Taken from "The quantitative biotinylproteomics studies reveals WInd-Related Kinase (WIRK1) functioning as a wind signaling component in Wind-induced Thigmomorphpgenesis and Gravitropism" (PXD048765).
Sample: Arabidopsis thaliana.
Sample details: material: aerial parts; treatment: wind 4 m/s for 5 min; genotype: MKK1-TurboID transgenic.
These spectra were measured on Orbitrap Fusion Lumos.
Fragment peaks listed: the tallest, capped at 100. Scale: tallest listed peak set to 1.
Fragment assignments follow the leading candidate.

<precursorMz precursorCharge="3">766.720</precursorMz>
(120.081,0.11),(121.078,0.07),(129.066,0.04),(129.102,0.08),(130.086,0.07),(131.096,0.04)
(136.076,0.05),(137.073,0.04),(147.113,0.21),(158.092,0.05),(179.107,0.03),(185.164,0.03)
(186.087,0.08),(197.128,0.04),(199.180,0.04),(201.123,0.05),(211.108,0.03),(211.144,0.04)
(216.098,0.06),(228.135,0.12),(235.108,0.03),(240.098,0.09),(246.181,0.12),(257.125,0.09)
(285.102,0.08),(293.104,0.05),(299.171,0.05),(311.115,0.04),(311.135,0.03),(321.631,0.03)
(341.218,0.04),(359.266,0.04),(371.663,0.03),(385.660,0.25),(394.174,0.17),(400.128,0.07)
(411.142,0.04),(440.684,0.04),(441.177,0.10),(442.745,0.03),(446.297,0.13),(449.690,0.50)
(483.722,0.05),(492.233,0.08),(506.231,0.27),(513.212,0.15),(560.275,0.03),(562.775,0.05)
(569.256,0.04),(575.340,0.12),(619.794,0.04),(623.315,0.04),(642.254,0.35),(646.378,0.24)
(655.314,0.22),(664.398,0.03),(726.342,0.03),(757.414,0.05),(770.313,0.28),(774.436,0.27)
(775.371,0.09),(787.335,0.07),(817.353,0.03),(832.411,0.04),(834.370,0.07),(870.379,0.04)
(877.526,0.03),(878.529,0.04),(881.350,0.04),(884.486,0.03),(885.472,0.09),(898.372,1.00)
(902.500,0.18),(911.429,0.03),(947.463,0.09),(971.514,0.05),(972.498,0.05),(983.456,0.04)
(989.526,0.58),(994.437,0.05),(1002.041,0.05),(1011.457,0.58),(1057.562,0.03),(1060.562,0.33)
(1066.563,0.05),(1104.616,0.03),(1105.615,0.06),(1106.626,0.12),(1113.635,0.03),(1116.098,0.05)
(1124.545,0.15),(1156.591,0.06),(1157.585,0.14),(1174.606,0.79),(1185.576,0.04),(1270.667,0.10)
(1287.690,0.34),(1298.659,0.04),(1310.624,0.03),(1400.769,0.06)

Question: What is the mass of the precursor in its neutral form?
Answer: It is 2297.138 Da, since (m/z − 1.00728) × 3 gives that value.

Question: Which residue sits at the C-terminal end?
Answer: K = lysine.

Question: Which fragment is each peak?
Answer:
147.113 y1
246.181 y2
359.266 y3
446.297 y4
575.340 y5
646.378 y6
774.436 y7
902.500 y8
989.526 y9
1060.562 y10
1174.606 y11
1287.690 y12
1400.769 y13
285.102 b2
400.128 b3
513.212 b4
642.254 b5
321.631 b5++
770.313 b6
385.660 b6++
898.372 b7
449.690 b7++
1011.457 b8
506.231 b8++
1124.545 b9
562.775 b9++
619.794 b10++
655.314 b11++
129.102 y1-H2O
130.086 y1-NH3
757.414 y7-NH3
884.486 y8-H2O
885.472 y8-NH3
442.745 y8-H2O++
971.514 y9-H2O
972.498 y9-NH3
1156.591 y11-H2O
1157.585 y11-NH3
1270.667 y12-NH3
834.370 b7-CH4SO
881.350 b7-NH3
440.684 b7-H2O++
441.177 b7-NH3++
947.463 b8-CH4SO
994.437 b8-NH3
870.379 a7
983.456 a8
158.092 int(NA-CO)
186.087 int(NA)
201.123 int(SL)
216.098 int(SQ)
228.135 int(IN)
257.125 int(QQ)
299.171 int(INA)
341.218 int(IIN)

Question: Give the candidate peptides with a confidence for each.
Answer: M(ox)HDLEQQIINASQQAESLVK [99%]